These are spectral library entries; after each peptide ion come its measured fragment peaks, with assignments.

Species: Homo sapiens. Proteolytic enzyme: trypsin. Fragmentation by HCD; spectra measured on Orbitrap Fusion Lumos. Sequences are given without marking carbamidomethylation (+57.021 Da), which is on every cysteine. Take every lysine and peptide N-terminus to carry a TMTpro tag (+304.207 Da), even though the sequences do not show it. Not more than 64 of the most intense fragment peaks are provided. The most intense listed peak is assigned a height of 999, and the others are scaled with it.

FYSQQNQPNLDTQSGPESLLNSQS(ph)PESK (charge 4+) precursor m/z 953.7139
<pre>
Mz = 136.075 i = 74 assignment = immonium Y
Mz = 178.398 i = 405
Mz = 198.086 i = 60 assignment = int SQ-H2O
Mz = 199.107 i = 76 assignment = int PE-CO
Mz = 212.102 i = 241 assignment = int PN
Mz = 216.097 i = 83 assignment = int SQ
Mz = 226.081 i = 95
Mz = 227.102 i = 145 assignment = int PE
Mz = 243.108 i = 122 assignment = int QN
Mz = 296.123 i = 151
Mz = 305.214 i = 62 assignment = whole tag
Mz = 325.186 i = 121 assignment = int PNL
Mz = 337.113 i = 64
Mz = 354.140 i = 64
Mz = 382.727 i = 238 assignment = y4 2+
Mz = 406.716 i = 86
Mz = 417.238 i = 213 assignment = y5-H3PO4 2+
Mz = 424.287 i = 64 assignment = a1
Mz = 440.213 i = 243 assignment = int PNLD
Mz = 451.319 i = 495 assignment = y1
Mz = 452.282 i = 305 assignment = b1
Mz = 536.772 i = 107
Mz = 538.351 i = 643 assignment = y2
Mz = 541.260 i = 73 assignment = int PNLDT
Mz = 592.288 i = 65
Mz = 600.801 i = 277
Mz = 615.345 i = 486 assignment = b2
Mz = 667.394 i = 173 assignment = y3
Mz = 669.320 i = 74 assignment = int PNLDTQ
Mz = 684.365 i = 105 assignment = b3-H2O
Mz = 702.377 i = 303 assignment = b3
Mz = 719.404 i = 60
Mz = 746.436 i = 60 assignment = y4-H2O
Mz = 756.351 i = 80
Mz = 762.889 i = 63
Mz = 763.391 i = 69
Mz = 764.446 i = 949 assignment = y4
Mz = 812.424 i = 104 assignment = b4-H2O
Mz = 830.436 i = 465 assignment = b4
Mz = 833.467 i = 283 assignment = y5-H3PO4
Mz = 847.464 i = 66
Mz = 856.520 i = 244
Mz = 921.798 i = 169
Mz = 930.500 i = 63 assignment = a5
Mz = 931.444 i = 116 assignment = y5
Mz = 944.502 i = 99
Mz = 958.494 i = 447 assignment = b5
Mz = 961.525 i = 99 assignment = y6-H3PO4
Mz = 978.464 i = 63
Mz = 1048.559 i = 164 assignment = y7-H3PO4
Mz = 1072.536 i = 394 assignment = b6
Mz = 1089.563 i = 161
Mz = 1145.577 i = 102
Mz = 1146.540 i = 81 assignment = y7
Mz = 1156.601 i = 59
Mz = 1162.600 i = 296 assignment = y8-H3PO4
Mz = 1172.600 i = 152 assignment = a7
Mz = 1183.572 i = 105 assignment = b7-NH3
Mz = 1199.591 i = 59
Mz = 1200.595 i = 999 assignment = b7
Mz = 1249.626 i = 75
Mz = 1260.577 i = 87 assignment = y8
Mz = 1275.685 i = 96 assignment = y9-H3PO4
Mz = 1524.774 i = 65 assignment = b10
</pre>
How sure: very strong, 99%

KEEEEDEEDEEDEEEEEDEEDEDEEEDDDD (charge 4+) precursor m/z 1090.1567
<pre>
Mz = 178.399 i = 171
Mz = 185.055 i = 178
Mz = 203.066 i = 124
Mz = 217.081 i = 175 assignment = int ED-CO
Mz = 227.066 i = 245 assignment = int ED-H2O
Mz = 231.061 i = 376 assignment = y2-H2O
Mz = 231.097 i = 93 assignment = int EE-CO
Mz = 241.081 i = 540 assignment = int EE-H2O
Mz = 245.076 i = 734 assignment = int ED
Mz = 249.071 i = 380 assignment = y2
Mz = 259.092 i = 475 assignment = int EE
Mz = 338.098 i = 146
Mz = 342.092 i = 144 assignment = int DED-H2O
Mz = 346.088 i = 231 assignment = y3-H2O
Mz = 352.113 i = 96
Mz = 356.108 i = 584 assignment = int EED-H2O
Mz = 360.103 i = 141 assignment = int DED
Mz = 370.124 i = 162 assignment = int EEE-H2O
Mz = 374.119 i = 491 assignment = int EED
Mz = 388.134 i = 116 assignment = int EEE
Mz = 453.124 i = 92
Mz = 457.120 i = 88
Mz = 467.140 i = 153
Mz = 471.135 i = 235
Mz = 479.125 i = 88 assignment = y4
Mz = 485.151 i = 295
Mz = 489.145 i = 187 assignment = int DEED
Mz = 498.304 i = 94 assignment = b3 2+
Mz = 503.161 i = 225 assignment = int EEED
Mz = 562.825 i = 103 assignment = b4 2+
Mz = 582.167 i = 134
Mz = 600.177 i = 203
Mz = 608.167 i = 113 assignment = y5
Mz = 614.193 i = 141
Mz = 618.188 i = 215
Mz = 627.347 i = 219 assignment = b5 2+
Mz = 632.203 i = 109
Mz = 684.860 i = 472 assignment = b6 2+
Mz = 729.219 i = 141
Mz = 747.230 i = 152
Mz = 749.381 i = 451 assignment = b7 2+
Mz = 799.904 i = 90
Mz = 813.902 i = 699 assignment = b8 2+
Mz = 862.409 i = 117 assignment = b9-H2O 2+
Mz = 871.415 i = 933 assignment = b9 2+
Mz = 876.272 i = 103
Mz = 921.939 i = 95
Mz = 935.936 i = 680 assignment = b10 2+
Mz = 986.460 i = 98
Mz = 991.953 i = 91 assignment = b11-NH3 2+
Mz = 1000.457 i = 779 assignment = b11 2+
Mz = 1048.965 i = 174 assignment = b12-H2O 2+
Mz = 1057.971 i = 999 assignment = b12 2+
Mz = 1108.495 i = 97
Mz = 1113.488 i = 111 assignment = b13-H2O 2+
Mz = 1122.491 i = 670 assignment = b13 2+
Mz = 1178.006 i = 93 assignment = b14-H2O 2+
Mz = 1187.013 i = 495 assignment = b14 2+
Mz = 1242.529 i = 87 assignment = b15-H2O 2+
Mz = 1251.535 i = 311 assignment = b15 2+
Mz = 1316.053 i = 137 assignment = b16 2+
Mz = 1368.712 i = 87 assignment = b6
Mz = 1381.077 i = 144
Mz = 1438.089 i = 82 assignment = b18 2+
</pre>
How sure: very strong, 99%